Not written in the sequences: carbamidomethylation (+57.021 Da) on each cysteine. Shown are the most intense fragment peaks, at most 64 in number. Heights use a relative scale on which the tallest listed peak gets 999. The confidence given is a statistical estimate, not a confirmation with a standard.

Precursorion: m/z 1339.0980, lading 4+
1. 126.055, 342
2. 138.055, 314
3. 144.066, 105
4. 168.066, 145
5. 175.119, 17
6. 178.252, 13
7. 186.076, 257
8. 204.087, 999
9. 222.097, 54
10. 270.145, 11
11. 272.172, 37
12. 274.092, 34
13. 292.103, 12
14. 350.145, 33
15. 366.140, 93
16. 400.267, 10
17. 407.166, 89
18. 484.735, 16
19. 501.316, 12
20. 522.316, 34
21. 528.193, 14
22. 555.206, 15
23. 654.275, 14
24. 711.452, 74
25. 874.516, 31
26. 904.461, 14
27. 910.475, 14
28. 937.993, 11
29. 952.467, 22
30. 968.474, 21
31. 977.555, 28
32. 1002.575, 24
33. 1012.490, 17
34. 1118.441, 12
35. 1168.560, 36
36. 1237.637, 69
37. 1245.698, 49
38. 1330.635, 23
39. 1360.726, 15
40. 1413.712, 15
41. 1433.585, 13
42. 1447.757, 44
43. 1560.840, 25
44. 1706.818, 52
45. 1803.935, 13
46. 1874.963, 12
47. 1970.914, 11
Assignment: no confident match

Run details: The sample was sourced from Homo sapiens. Sample details: material: intervertebral disc; extract: 4M guanidine hydrochloride extract, tryptic peptides; fraction: high pH reversed-phase fraction 2. The digesting enzyme was trypsin. Recorded with HCD fragmentation (instrument: Orbitrap Fusion Lumos).